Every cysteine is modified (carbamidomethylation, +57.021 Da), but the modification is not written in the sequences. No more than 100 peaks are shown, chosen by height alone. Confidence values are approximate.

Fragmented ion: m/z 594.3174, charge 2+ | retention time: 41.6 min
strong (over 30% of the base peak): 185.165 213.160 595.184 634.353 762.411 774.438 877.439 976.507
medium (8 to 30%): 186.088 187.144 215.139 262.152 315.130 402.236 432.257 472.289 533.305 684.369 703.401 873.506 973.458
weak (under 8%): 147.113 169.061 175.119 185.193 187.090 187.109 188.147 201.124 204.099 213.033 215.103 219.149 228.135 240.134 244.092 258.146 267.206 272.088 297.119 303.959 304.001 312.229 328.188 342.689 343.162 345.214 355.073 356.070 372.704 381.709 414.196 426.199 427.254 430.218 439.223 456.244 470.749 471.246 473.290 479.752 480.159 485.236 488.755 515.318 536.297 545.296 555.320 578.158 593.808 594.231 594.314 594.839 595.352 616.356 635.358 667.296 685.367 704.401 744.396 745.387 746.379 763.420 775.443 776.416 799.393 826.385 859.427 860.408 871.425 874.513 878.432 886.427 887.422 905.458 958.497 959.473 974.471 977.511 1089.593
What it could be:
#1 [Acetyl]-SGQVASTLGPTK: 0.90
Monoisotopic mass: 1186.6194 Da | Precursor mass error: +0.7 ppm | Matched intensity: 15% | Bonds covered: 8 of 11 | Protein match: GAGE domain-containing protein (A0A3Q1LUN0) | Location: 2-13 | Observed mass: 1186.620 Da | Order not fixed by the main ion series: S1-Q3, P10-T11
Interpreted peaks: y1 = 147.113, y3 = 345.214, y4 = 402.236, y5 = 515.318, y6 = 616.356, y7 = 703.401, y8 = 774.438, y9 = 873.506, b3 = 315.130, b4 = 414.196, b5 = 485.236, y3-NH3 = 328.188, b2-H2O = 169.061, b3-H2O = 297.119, b9-NH3 = 826.385, precursor 2+ = 594.314, y7 isotope = 704.401, y8 isotope = 775.443, y9 isotope = 874.513

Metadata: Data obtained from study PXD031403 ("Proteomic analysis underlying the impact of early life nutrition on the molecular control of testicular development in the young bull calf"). Taxonomy: Bos taurus. Sample conditions: material: testes parenchyma. Digestion: trypsin. Instrument: Q Exactive; fragmentation: HCD.